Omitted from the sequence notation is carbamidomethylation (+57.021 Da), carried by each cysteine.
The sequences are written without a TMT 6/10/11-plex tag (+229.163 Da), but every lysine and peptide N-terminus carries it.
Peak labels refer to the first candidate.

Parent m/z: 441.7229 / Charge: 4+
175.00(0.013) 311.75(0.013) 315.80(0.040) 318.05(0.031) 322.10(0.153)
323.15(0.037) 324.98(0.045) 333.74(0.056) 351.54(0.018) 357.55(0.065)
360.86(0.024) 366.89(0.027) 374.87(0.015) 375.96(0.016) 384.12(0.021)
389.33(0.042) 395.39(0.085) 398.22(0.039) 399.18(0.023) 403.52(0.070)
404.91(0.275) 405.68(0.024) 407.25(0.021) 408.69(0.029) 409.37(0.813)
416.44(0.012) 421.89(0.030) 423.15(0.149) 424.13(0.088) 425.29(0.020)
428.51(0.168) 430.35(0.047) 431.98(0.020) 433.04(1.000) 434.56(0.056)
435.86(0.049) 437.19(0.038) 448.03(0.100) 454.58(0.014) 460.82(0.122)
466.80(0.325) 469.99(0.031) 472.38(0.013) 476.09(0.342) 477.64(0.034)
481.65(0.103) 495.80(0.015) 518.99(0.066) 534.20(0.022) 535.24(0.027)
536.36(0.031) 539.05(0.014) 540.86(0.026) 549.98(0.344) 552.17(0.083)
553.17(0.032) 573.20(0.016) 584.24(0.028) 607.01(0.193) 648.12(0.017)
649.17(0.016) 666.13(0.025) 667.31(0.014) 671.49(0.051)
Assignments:
322.10: y_2 +FR
423.15: y_3 +T
552.17: y_4 +E
666.13: y_5 +N
407.25: y_6²⁺ +F
428.51: y_10³⁺
466.80: y_11³⁺ +D
433.04: b_5²⁺
476.09: b_6²⁺ +S
549.98: b_7²⁺ +F
607.01: b_8²⁺ +N
404.91: b_8³⁺
448.03: b_9³⁺ +E
481.65: b_10³⁺ +T
534.20: y_4-H2O
553.17: y_4 iso1
667.31: y_5 iso1
Proposed sequence: HDREPSFNETFR (confidence 0.99)
Molecular formula: C74[13C]4H115N22[15N]O24 | Precursor error: +2.0 ppm | Explained intensity: 58% | Backbone bonds with an ion: 8 of 11 | Measured neutral mass: 1762.862 Da | Order not fixed by the main ion series: R3-P5, F11-R12

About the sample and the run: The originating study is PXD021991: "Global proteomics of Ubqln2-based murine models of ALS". The study's record names Homo sapiens and Mus musculus. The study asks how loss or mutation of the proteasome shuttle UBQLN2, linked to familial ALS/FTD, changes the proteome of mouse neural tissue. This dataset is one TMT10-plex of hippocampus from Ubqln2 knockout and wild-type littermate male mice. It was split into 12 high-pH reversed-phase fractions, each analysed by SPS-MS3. Conditions of this sample: material: hippocampus; tmt channels: Ubqln2 knockout and wild type littermates mixed; method: TMT10-plex SPS-MS3, Orbitrap Fusion; fraction: 8. The proteins had been digested by trypsin. Fragmentation | CID. Fragment masses are of low resolution, good to about 0.5 m/z.